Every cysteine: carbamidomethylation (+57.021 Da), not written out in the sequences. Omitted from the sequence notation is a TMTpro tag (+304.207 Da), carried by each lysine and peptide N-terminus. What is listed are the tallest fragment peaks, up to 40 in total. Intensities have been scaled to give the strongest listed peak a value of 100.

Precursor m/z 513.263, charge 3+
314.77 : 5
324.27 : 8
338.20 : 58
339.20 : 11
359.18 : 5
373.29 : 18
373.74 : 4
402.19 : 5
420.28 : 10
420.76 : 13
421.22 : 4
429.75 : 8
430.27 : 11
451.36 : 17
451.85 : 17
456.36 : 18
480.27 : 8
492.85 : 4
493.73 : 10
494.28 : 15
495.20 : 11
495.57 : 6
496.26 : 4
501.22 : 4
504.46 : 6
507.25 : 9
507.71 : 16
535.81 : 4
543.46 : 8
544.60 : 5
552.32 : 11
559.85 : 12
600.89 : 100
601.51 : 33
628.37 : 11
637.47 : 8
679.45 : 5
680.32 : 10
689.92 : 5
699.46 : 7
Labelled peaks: 338.20 -> y2, 373.29 -> b4^2, 420.28 -> b1, 420.76 -> b5-H2O^2, 429.75 -> b5^2, 493.73 -> b6^2, 543.46 -> b7^2, 552.32 -> y4, 559.85 -> y9^2, 600.89 -> b8^2, 680.32 -> y5
Leading candidate: DMGHLQVDYR, high, 99%
Mods: only the fixed ones
Calculated mass: 1536.7680 Da
Bond coverage: 6 of 9
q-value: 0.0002
Organism: Homo sapiens

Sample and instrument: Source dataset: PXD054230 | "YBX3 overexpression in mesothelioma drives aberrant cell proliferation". Species of origin: Homo sapiens. Recorded for this sample: material: cultured cells; extract: OOPS interface (RNA-bound proteins); mixed conditions: mesothelioma patient-derived cell lines 7T, 8T, 13T and healthy primary control cells. Protein cleavage by trypsin. For these measurements the instrument was Orbitrap Fusion Lumos and fragmentation was done by CID. The fragment scans are low resolution (about ±0.5 m/z).